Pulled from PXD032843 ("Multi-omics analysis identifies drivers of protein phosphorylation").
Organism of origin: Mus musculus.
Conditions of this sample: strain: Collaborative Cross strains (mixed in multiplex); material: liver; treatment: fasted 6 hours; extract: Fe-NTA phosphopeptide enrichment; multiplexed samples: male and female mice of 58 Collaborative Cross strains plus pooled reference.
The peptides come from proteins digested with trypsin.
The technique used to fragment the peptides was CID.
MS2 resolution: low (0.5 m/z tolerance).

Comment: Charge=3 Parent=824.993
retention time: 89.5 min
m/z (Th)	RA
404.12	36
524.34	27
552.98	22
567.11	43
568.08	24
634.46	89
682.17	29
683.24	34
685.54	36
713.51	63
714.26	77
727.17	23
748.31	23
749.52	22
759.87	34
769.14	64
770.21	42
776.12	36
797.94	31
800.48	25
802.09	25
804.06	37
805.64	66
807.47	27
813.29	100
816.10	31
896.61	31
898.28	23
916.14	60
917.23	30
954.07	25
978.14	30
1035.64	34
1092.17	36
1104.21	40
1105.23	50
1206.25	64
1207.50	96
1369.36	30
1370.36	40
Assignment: [+229.1629]-SMGY[+79.9663]DDLDYGMM[+15.9949]SDYGTAR [moderate] or [+229.1629]-S[+79.9663]MGYDDLDYGMM[+15.9949]SDYGTAR [very weak]
Too few site-determining ions to place the modification firmly.
Measured neutral mass: 2471.957 Da
Fragment assignments, taking the likeliest candidate: y4 = 404.12, y9(2+) = 524.34, y10(2+) = 552.98, y5 = 567.11, y11(2+) = 634.46, y6 = 682.17, b9(2+) = 685.54, b10(2+) = 713.51, y13(2+) = 748.31, y7 = 769.14, y14(2+) = 805.64, b13(2+) = 896.61, y8-H2O = 898.28, y8 = 916.14, y8+i = 917.23, b14(2+) = 954.07, b6 = 978.14, b15(2+) = 1035.64, y10 = 1104.21, b17-H2O(2+) = 1105.23, b8 = 1206.25, b9 = 1369.36